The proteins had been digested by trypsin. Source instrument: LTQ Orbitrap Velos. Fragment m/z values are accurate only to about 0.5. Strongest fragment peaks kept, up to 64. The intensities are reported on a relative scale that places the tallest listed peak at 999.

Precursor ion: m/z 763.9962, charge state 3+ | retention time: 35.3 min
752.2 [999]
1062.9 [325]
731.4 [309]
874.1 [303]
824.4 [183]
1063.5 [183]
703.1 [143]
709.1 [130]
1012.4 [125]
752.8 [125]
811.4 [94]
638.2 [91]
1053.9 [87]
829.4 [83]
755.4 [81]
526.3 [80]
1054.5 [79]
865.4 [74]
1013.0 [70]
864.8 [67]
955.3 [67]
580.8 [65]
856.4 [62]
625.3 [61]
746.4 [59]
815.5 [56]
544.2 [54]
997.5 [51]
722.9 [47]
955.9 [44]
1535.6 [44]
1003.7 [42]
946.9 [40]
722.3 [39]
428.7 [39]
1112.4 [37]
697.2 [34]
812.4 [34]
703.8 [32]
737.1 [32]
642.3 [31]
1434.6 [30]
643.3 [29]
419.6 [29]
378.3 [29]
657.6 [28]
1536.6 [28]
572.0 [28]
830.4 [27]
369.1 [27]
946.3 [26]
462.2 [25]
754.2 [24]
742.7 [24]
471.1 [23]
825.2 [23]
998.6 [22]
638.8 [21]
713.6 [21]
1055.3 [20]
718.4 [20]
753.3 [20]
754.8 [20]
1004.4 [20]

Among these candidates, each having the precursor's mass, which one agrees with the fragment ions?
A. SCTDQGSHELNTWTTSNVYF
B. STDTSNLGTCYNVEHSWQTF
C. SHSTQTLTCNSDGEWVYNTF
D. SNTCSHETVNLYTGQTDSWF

The answer is C. b and y ion matches: 2 for A, 3 for B, 18 for C and 2 for D.

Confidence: 99%
Fragment ions:
mz,ion
1062.9,b19++
731.4,b14++
874.1,b16++
824.4,b15++
1012.4,b18++
811.4,y6-H2O
638.2,b12++
1053.9,b19-H2O++
829.4,y6
755.4,b7
526.3,y4-H2O
955.3,b17++
580.8,b11++
856.4,b8
544.2,y4
997.5,y8-H2O
1535.6,y13
428.7,b8++
1112.4,y9-H2O
642.3,b6
1434.6,y12
378.3,b7++
1536.6,y13 isotope
830.4,y6 isotope
998.6,y8-H2O isotope